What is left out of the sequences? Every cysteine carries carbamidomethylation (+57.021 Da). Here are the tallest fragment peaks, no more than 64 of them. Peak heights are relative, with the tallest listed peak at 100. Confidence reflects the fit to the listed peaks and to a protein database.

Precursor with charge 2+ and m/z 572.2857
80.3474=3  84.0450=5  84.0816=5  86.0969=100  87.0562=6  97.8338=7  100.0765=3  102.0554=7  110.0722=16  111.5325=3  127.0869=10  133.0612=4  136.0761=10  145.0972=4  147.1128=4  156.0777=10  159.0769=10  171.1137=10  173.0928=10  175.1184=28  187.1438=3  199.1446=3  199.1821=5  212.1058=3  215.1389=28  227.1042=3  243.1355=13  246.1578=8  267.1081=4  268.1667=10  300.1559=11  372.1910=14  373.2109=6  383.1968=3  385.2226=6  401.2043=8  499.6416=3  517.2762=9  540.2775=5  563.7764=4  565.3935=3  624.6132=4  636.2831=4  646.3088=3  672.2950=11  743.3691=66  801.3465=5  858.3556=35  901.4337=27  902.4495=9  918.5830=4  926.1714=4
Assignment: LEGTPEAAEAR
Confidence: 99%
Modified residues: none
Error: +0.1 ppm
Backbone bonds with an ion: 7 of 10
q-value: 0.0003
Observed mass: 1142.557 Da
Order not shown by the fragments: L1-E2, A7-E9
Annotated peaks: {"imm(L/I)": 86.0969, "y_7": 743.3691, "y_1": 175.1184, "a_2": 215.1389, "y_9": 901.4337, "y_7 2+": 372.1910, "b_2": 243.1355, "b_3": 300.1559, "int(GT)": 159.0769, "y_5": 517.2762, "y_2": 246.1578, "b_4": 401.2043, "imm(E)": 102.0554, "a_4": 373.2109, "imm(E-H2O)": 84.0450, "prec-NH3 2+": 563.7764, "y_6": 646.3088, "int(PE)": 227.1042, "b_4-H2O": 383.1968}

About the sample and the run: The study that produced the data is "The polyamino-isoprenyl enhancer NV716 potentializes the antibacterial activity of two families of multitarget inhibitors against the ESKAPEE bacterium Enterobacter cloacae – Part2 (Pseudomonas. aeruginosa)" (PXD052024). The sample under study is from Pseudomonas aeruginosa BWHPSA046. The sample: strain: PAO1; material: total cell lysate; extract: streptavidin enrichment of desthiobiotin-clicked proteins. Proteins were cut into peptides with trypsin. Acquisition was done on Q Exactive Plus. Note that fragments of known charge are reported as if singly charged.